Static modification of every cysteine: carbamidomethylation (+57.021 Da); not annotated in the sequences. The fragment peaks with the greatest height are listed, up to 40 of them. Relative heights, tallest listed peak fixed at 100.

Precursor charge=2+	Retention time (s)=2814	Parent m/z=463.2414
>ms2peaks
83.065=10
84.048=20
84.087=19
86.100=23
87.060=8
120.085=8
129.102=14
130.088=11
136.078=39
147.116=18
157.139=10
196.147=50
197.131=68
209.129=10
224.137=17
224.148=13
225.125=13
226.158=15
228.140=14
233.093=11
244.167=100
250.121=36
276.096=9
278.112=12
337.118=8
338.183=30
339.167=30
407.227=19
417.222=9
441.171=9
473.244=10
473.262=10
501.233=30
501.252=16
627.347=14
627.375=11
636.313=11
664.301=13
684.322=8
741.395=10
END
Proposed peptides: {"QLNYYPK": "fairly confident, 95%"}
Modified residues: none
Monoisotopic mass: 924.4705 Da
Precursor error: -2.5 ppm
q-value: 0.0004
Observed mass: 924.468 Da
Order taken from the database: Q1-L2, N3-Y4, P6-K7
What each peak is: 129.102 = y1-H2O | 130.088 = y1-NH3 | 136.078 = Y immonium | 224.137 = b2-H2O | 225.125 = b2-NH3 | 244.167 = y2 | 338.183 = b3-H2O | 339.167 = b3-NH3 | 407.227 = y3 | 501.252 = b4-H2O | 664.301 = b5-H2O | 684.322 = y5

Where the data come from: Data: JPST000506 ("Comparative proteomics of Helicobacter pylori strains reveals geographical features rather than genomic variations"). Sample details: organism: Helicobacter pylori. Digestion enzyme: trypsin.